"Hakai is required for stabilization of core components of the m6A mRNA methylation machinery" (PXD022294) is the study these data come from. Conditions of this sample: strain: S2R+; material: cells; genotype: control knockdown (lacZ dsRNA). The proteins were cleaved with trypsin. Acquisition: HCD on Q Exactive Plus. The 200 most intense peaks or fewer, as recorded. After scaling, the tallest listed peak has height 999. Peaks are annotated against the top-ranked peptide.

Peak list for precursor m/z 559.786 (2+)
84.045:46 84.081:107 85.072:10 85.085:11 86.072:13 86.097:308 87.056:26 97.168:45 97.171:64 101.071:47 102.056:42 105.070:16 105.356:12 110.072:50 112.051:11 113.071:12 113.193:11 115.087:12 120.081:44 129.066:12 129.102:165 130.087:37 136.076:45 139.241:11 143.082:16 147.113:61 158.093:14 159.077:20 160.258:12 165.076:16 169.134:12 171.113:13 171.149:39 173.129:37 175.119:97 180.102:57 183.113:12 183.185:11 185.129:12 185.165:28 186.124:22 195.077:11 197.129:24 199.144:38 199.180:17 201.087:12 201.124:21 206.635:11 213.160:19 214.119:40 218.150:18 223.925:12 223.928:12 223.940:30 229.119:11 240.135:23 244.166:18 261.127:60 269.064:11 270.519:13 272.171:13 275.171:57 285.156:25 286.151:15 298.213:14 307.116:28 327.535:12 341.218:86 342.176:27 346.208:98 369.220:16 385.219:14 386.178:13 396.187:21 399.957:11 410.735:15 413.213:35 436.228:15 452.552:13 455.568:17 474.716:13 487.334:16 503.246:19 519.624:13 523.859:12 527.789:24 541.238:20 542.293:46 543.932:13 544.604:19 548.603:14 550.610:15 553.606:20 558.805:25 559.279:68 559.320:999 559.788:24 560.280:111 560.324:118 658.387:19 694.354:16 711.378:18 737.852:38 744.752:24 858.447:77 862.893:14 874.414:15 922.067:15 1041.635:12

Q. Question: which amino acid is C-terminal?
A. Lysine (K)

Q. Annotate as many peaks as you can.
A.
147.113: y1 +K
244.166: y2 +P
341.218: y3 +P
711.378: y6 +QQN
858.447: y7 +F
503.246: y8²⁺ +M[Oxidation]
261.127: b2 +LM[Oxidation]
129.102: y1-H2O
130.087: y1-NH3
694.354: y6-NH3
197.129: b2-CH4SO
527.789: prec-CH4SO²⁺
559.788: prec²⁺
84.045: imm. Q-NH3
84.081: imm. K-NH3
86.097: imm. L/I
87.056: imm. N
101.071: imm. Q
120.081: imm. F
85.085: imm. K-NH3+i

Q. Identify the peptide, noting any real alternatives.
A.
  LM[Oxidation]FQQNPPK	0.99

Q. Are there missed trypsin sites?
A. None present.

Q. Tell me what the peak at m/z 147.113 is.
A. The m/z 147.113 peak is y1, meaning the last residue (K), charge 1+.

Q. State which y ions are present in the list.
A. y1, y2, y3, y6, y7 and y8.

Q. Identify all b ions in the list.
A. b2.